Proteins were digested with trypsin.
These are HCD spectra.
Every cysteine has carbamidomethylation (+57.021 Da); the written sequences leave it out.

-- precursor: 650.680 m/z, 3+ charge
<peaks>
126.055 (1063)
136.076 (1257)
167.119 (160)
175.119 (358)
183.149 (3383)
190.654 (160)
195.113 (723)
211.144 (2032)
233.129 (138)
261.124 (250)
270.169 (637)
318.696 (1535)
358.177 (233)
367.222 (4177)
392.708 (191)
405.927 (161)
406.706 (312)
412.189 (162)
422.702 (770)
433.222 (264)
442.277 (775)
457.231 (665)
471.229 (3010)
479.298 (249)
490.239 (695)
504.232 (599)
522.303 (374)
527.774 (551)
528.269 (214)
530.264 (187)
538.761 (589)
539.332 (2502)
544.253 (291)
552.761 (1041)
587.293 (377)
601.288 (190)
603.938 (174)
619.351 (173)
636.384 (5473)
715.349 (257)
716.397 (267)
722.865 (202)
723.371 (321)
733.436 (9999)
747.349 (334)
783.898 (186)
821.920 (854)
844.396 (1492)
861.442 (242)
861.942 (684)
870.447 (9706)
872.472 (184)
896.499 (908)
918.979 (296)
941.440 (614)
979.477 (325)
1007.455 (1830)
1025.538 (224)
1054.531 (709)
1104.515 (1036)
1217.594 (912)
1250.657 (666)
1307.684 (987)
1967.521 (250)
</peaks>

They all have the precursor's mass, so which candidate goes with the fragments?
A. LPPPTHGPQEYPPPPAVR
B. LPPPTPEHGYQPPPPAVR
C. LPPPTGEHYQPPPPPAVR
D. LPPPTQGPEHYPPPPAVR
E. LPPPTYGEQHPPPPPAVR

Choose A, LPPPTHGPQEYPPPPAVR.

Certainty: almost certain, 99%
Matched peaks: 733.436 y7, 870.447 y16²⁺, 636.384 y6, 367.222 y7²⁺, 183.149 a2, 539.332 y5, 211.144 b2, 318.696 y6²⁺, 136.076 immonium Y, 1307.684 y12, 1217.594 b11, 896.499 y8, 821.920 y15²⁺, 442.277 y4, 195.113 int(PP), 1054.531 b10, 490.239 int(PPTHG), 861.942 y16-NH3²⁺, 1250.657 y11, 270.169 y5²⁺, 527.774 b10²⁺, 587.293 int(PPPTHG), 522.303 y5-NH3, 175.119 y1, 723.371 y13²⁺+i, 918.979 y17²⁺, 433.222 int(PPTH), 261.124 int(YP), 861.442 y16-H2O²⁺, 358.177 int(YPP), 1025.538 y9, 722.865 y13²⁺, 619.351 y6-NH3, 167.119 int(PP-CO), 233.129 int(YP-CO)